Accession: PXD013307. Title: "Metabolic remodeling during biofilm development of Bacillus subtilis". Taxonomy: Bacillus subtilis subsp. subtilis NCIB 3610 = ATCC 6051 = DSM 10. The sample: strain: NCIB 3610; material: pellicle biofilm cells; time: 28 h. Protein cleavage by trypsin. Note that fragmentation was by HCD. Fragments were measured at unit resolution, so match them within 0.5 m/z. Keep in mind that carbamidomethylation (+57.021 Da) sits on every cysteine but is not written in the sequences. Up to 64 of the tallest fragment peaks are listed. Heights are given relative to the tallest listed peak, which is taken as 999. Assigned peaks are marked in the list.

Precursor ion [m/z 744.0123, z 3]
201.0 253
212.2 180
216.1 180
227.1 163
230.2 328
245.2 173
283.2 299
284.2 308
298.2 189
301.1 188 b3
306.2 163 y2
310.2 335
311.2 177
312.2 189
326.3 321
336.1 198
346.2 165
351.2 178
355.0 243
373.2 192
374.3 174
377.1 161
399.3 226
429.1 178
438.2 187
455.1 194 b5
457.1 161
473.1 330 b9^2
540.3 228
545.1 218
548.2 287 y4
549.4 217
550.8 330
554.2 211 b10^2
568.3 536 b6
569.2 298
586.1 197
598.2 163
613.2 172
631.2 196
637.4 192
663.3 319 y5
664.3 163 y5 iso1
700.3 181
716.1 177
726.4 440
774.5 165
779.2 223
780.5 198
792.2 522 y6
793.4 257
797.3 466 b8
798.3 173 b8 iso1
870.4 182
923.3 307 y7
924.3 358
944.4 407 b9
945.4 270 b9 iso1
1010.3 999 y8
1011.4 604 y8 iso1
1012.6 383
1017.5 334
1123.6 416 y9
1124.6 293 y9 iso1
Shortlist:
1. QGDPGITQFYLSMEDELMR (near certain)
Monoisotopic mass: 2229.0082 Da; Matched intensity: 40%; Bonds covered: 12 of 18; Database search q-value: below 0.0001; From protein: Protein translocase subunit SecA (secA, P28366); Position in protein: 529-547; Protein's organism: Bacillus subtilis; Order taken from the database: Q1-D3, P4-G5, T7-Q8, E16-L17, M18-R19